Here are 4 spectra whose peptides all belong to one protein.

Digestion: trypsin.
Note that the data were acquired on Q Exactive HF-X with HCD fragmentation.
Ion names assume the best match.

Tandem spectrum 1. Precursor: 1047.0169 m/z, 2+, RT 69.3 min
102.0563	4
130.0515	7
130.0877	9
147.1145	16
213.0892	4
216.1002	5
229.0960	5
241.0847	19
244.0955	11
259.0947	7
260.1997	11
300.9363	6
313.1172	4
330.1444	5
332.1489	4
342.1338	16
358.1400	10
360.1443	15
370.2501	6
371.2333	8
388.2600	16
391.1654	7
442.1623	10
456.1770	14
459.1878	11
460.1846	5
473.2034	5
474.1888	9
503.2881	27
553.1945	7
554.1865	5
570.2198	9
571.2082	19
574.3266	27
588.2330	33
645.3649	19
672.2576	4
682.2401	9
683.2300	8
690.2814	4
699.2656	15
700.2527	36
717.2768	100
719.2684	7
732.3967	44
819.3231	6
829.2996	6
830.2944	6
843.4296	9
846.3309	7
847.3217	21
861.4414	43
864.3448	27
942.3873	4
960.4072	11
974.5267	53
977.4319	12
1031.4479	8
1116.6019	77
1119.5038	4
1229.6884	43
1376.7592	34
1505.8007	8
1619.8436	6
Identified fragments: y1 +K at 147.1145, y2 +I at 260.1997, y3 +Q at 388.2600, y4 +D at 503.2881, y5 +A at 574.3266, y6 +A at 645.3649, y7 +S at 732.3967, y8 +E at 861.4414, y9 +L at 974.5267, y11 +AA at 1116.6019, y12 +L at 1229.6884, y13 +F at 1376.7592, y14 +E at 1505.8007, y15 +N at 1619.8436, b1 +(ac)-S at 130.0515, b2 +E at 259.0947, b3 +T at 360.1443, b4 +N at 474.1888, b5 +N at 588.2330, b6 +E at 717.2768, b7 +F at 864.3448, b8 +L at 977.4319, b10 +AA at 1119.5038, y1-NH3 at 130.0877, y3-H2O at 370.2501, y3-NH3 at 371.2333, y8-H2O at 843.4296, b2-H2O at 241.0847, b3-H2O at 342.1338, b4-H2O at 456.1770, b5-H2O at 570.2198, b5-NH3 at 571.2082, b6-H2O at 699.2656, b6-NH3 at 700.2527, b7-H2O at 846.3309, b7-NH3 at 847.3217, b8-NH3 at 960.4072, b9-NH3 at 1031.4479, a1 at 102.0563, a3 at 332.1489, int. TN at 216.1002, int. NN at 229.0960, int. NE at 244.0955, int. TNN at 330.1444, int. NNE at 358.1400, int. NEF at 391.1654, int. ETNN at 459.1878
First choice: (ac)-SETNNEFLAALESAADQIK
ID confidence: firm, 99%

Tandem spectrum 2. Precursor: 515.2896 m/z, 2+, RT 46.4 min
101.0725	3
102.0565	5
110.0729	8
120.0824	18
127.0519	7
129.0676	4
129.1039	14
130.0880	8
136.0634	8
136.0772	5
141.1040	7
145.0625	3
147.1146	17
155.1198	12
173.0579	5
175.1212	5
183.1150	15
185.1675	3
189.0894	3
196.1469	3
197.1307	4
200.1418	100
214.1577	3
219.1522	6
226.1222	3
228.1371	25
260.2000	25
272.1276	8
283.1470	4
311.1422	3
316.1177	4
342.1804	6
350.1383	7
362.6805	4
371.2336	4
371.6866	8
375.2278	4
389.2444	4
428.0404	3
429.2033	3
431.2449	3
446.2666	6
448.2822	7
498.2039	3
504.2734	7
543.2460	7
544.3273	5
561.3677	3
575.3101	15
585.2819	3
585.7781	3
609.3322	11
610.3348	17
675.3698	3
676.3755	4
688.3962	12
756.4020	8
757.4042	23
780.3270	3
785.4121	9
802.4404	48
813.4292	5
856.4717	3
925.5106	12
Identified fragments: y1 +K at 147.1146, y2 +L at 260.2000, y3 +E at 389.2444, y4 +D at 504.2734, y5 +A at 575.3101, y6 +L at 688.3962, y7 +N at 802.4404, b2 +NI at 228.1371, b3 +N at 342.1804, y1-H2O at 129.1039, y1-NH3 at 130.0880, y3-H2O at 371.2336, y7-NH3 at 785.4121, a2 at 200.1418, int. ADE at 316.1177, int. LADE at 429.2033, imm. E at 102.0565
First choice: NINLADELK
ID confidence: firm, 99%

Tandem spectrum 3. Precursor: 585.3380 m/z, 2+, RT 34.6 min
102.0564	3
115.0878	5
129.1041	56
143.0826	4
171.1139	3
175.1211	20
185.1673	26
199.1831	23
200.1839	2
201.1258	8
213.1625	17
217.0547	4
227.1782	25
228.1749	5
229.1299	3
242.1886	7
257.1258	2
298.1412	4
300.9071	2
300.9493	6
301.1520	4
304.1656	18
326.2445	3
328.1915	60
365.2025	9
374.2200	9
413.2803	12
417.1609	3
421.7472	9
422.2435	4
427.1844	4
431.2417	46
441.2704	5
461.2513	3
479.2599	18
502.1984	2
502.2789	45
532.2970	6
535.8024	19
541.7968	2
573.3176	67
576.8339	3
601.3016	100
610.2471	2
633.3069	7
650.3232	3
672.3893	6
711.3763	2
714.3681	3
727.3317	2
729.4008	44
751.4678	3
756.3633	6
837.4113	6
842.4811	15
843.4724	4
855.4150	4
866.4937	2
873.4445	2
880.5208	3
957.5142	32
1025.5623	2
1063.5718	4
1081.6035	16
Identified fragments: y1 +R at 175.1211, y2 +E at 304.1656, y5 +PAE at 601.3016, y5++ at 301.1520, y6 +K at 729.4008, y6++ at 365.2025, y7 +I at 842.4811, y7++ at 421.7472, y8 +D at 957.5142, y8++ at 479.2599, y9++ +L at 535.8024, b2 +VL at 213.1625, b3 +D at 328.1915, b4 +I at 441.2704, a2 at 185.1673, a4 at 413.2803, int. IK at 242.1886, int. PAE at 298.1412, int. PAEE at 427.1844, imm. E at 102.0564
First choice: VLDIKPAEER
ID confidence: firm, 99%

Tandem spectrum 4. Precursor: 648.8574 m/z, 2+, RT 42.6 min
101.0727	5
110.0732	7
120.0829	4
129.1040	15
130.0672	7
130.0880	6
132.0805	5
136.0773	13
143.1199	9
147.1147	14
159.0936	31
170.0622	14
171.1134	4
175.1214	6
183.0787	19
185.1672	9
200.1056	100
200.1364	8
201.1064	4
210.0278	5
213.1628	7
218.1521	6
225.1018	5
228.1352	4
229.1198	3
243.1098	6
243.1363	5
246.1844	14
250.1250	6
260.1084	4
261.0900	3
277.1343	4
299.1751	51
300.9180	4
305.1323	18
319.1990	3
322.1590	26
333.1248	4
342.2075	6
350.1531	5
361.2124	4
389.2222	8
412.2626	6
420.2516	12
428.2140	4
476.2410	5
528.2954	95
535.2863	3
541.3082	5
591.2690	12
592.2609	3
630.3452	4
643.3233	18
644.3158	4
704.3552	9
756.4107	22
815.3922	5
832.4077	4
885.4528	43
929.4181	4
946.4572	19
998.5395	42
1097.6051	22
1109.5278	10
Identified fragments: y1 +R at 175.1214, y5 at 528.2954, y6 +D at 643.3233, y7 +I at 756.4107, y8 +E at 885.4528, y9 +I at 998.5395, y10 +V at 1097.6051, b2 +AQ at 200.1056, b3 +V at 299.1751, b4 +I at 412.2626, b5 +E at 541.3082, b2-NH3 at 183.0787, int. VI-CO at 185.1672, int. VI at 213.1628, int. QV at 228.1352, int. ID at 229.1198, int. IE at 243.1363, int. VIE at 342.2075, imm. Q at 101.0727, b2 isotope at 201.1064
First choice: AQVIEIDPANAR
ID confidence: firm, 99%
Likely co-fragmented peptide: WYNQLDDDVK (2+, m/z 648.30): y1 at 147.1147, y2 at 246.1844, b2 at 350.1531, y3 at 361.2124, y4 at 476.2410, y5 at 591.2690, b4 at 592.2609, y6 at 704.3552, y8 at 946.4572, y9 at 1109.5278

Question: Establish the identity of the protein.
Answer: 30S ribosomal protein S1 (rpsA, A0AB35G0T7, Leuconostoc gelidum).

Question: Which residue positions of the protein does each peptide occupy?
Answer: SETNNEFLAALESAADQIK (2-20), NINLADELK (60-68), AQVIEIDPANAR (160-171), VLDIKPAEER (337-346).

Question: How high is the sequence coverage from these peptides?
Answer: 50 of the 397 residues, or 13%.